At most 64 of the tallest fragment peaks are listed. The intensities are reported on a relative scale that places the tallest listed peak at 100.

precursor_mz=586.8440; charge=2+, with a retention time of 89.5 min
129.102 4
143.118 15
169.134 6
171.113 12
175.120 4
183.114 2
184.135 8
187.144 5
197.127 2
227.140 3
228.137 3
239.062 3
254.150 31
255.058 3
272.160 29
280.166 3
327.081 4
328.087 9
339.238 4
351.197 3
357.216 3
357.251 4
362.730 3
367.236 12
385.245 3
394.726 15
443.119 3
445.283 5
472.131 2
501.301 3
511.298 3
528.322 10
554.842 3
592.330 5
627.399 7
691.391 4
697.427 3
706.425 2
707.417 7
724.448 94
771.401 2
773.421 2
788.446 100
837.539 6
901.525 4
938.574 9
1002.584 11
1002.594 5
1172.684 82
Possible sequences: {"AVTIPVM[+15.9949]AKAR": "99%"}
Modified residues: oxidation on M7
Elemental formula: C51H93N15O14S
Mass error: -1.1 ppm
Intensity explained: 81%
Bond coverage: 7 of 10
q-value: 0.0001
Precursor neutral mass: 1171.673 Da
Order not fixed by the main ion series: A1-V2, A8-A10
Labelled peaks: y7 788.446, y7-CH4SO 724.448, precursor 1172.684, b3-H2O 254.150, b3 272.160, y7^2 394.726, a2 143.118, b2 171.113, b4-H2O 367.236, y9 1002.584, y5-CH4SO 528.322, y9-CH4SO 938.574, internal-PV-CO 169.134, y4 445.283, y5 592.330, a4 357.251, y8 901.525, y1 175.120, y6 691.391, b4 385.245, precursor-CH4SO^2 554.842, internal-PV 197.127

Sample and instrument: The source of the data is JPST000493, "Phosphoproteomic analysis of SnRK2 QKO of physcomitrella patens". Enzyme used for proteolysis: trypsin. Recorded on TripleTOF 5600.